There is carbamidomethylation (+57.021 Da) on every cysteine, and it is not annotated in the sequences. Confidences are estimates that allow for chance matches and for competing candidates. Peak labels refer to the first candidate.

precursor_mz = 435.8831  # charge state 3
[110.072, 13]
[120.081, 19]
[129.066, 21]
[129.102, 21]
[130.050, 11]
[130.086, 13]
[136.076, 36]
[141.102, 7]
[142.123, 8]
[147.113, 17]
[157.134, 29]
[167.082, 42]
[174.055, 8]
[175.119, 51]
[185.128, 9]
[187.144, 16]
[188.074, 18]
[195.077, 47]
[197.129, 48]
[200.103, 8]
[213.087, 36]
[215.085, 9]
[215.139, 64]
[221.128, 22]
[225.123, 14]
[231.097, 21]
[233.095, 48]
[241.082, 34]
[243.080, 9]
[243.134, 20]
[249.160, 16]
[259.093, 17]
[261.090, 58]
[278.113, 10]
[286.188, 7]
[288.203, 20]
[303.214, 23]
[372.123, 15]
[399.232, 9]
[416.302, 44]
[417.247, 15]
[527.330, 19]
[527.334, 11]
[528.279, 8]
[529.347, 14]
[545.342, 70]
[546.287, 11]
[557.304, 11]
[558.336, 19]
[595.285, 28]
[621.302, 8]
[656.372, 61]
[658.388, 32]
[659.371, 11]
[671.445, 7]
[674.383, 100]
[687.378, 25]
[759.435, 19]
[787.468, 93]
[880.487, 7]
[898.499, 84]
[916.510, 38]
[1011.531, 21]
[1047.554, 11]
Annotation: y1 147.113 | y2 303.214 | y3 416.302 | y4 545.342 | y5 674.383 | y6 787.468 | y7 916.510 | y8 1047.554 | b2 259.093 | y1-H2O 129.102 | y1-NH3 130.086 | y2-NH3 286.188 | y4-H2O 527.330 | y5-H2O 656.372 | y7-H2O 898.499 | b2-H2O 241.082 | b3-H2O 372.123 | a2 231.097 | int EL-CO 215.139 | int EL-H2O 225.123 | int EM-CO 233.095 | int EM-H2O 243.080 | int EL 243.134 | int EM 261.090 | int EEIR 528.279
Ranking:
1) EEMELEEIRK - possible
2) EEMELEELRK - possible
These differ only by I and L, which have the same mass.
Precursor neutral mass: 1304.627 Da

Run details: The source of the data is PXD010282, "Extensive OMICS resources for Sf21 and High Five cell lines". Organisms in this study: Spodoptera frugiperda and Trichoplusia ni. Sample conditions: strain: Sf21; material: cells; extract: tryptic peptides, high pH reversed-phase prefractionated; method: MaxQuant Andromeda peak list, HCD FTMS. Enzymatic digestion was performed using trypsin. Multiply charged fragments may be listed at their singly charged m/z, since the data were charge-deconvoluted.